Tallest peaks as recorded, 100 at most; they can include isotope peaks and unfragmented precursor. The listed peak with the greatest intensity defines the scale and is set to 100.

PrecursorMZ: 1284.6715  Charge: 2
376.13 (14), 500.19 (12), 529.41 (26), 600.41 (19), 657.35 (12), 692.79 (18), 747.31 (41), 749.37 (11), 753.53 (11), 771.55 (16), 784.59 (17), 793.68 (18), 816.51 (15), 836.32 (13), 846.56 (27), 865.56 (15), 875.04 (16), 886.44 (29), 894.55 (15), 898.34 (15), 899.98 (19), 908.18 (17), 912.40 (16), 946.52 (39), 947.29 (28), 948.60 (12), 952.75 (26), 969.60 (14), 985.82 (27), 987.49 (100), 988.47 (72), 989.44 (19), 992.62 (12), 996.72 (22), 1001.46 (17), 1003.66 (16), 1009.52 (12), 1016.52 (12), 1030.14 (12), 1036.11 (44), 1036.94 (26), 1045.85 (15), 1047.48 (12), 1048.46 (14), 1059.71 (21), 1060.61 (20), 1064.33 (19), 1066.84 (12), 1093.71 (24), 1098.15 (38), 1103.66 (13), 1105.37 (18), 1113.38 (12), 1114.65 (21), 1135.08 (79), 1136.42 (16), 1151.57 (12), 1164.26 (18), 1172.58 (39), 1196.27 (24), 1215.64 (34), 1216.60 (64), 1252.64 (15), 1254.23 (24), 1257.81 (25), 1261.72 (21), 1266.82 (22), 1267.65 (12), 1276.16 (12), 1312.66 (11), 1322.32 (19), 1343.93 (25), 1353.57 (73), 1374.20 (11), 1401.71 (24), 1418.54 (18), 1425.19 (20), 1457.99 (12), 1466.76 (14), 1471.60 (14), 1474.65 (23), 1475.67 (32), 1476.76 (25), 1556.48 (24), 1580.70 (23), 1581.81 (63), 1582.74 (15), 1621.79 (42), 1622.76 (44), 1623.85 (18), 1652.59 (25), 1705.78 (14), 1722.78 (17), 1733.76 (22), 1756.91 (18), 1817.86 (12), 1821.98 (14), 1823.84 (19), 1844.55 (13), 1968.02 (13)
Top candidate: [TMT6plex]-EVAAFAQFGSDLDAATQQ[Deamidated]LLSR (55%); alternatively [TMT6plex]-EVAAFAQFGSDLDAATQ[Deamidated]QLLSR (35%)
Taxon: Mus musculus; Observed mass: 2567.328 Da
Matched peaks, taking the likeliest candidate: {"529.41": "b3", "600.41": "b4", "747.31": "b5", "846.56": "y7", "946.52": "b7", "1103.66": "y10", "1216.60": "y11", "1418.54": "y13", "1475.67": "y14", "1476.76": "y14 isotope", "1580.70": "b13", "1622.76": "y15", "1623.85": "y15 isotope", "1705.78": "b15-NH3", "1722.78": "b15", "1733.76": "y16-NH3", "1821.98": "y17", "1823.84": "b16"}

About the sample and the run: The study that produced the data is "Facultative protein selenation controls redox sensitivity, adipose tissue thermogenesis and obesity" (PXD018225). Sample organism: Mus musculus. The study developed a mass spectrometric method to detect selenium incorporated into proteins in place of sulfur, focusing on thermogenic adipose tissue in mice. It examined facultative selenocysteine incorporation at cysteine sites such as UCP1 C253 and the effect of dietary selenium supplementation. The proteins had been digested by trypsin. Instrument used: LTQ Orbitrap Velos. Fragmentation used: CID. Fragment tolerance: 0.5 m/z.